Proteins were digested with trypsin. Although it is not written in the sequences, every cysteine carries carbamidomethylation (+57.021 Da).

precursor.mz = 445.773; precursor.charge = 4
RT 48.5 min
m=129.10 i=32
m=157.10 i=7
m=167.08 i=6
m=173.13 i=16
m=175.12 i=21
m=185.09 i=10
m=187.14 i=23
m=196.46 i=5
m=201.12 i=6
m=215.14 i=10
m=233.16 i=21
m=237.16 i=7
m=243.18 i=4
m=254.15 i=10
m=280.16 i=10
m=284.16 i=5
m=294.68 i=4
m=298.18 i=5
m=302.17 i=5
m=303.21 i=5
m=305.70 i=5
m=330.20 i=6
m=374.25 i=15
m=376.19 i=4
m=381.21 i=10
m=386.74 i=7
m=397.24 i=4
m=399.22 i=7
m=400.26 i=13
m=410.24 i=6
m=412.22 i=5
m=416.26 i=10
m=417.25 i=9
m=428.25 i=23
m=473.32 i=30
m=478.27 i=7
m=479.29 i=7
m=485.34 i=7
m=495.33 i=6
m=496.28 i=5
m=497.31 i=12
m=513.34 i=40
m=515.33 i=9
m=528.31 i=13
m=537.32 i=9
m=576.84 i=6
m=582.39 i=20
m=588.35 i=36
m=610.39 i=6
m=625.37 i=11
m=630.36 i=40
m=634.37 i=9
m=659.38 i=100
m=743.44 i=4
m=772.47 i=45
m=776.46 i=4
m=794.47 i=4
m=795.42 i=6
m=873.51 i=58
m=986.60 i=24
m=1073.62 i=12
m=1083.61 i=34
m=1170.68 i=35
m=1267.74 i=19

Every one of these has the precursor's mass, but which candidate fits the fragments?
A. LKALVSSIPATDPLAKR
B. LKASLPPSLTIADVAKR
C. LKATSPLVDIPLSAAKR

B, sequence LKASLPPSLTIADVAKR. Matches (b and y ions) = 3 for A, 22 for B and 3 for C.

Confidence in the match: 0.99
Ions assigned: 157.10 int. PS-CO; 167.08 int. PS-H2O; 173.13 int. SL-CO; 175.12 y1+; 185.09 int. PS; 187.14 int. LT-CO; 201.12 int. SL; 215.14 int. LT; 237.16 y4++; 280.16 int. SLP-H2O; 284.16 int. SLT-H2O; 294.68 y5++; 298.18 int. SLP; 302.17 int. SLT; 303.21 y2+; 305.70 b6++; 330.20 y6++; 374.25 y3+; 386.74 y7++; 399.22 int. PSLT; 400.26 b4+; 473.32 y4+; 485.34 a5+; 495.33 b5-H2O+; 496.28 int. PPSLT; 513.34 b5+; 528.31 y10-H2O++; 537.32 y10++; 576.84 y11-H2O++; 588.35 y5+; 610.39 b6+; 625.37 y12-H2O++; 634.37 y12++; 659.38 y6+; 772.47 y7+; 776.46 b8-H2O+; 873.51 y8+; 986.60 y9+; 1073.62 y10+; 1170.68 y11+; 1267.74 y12+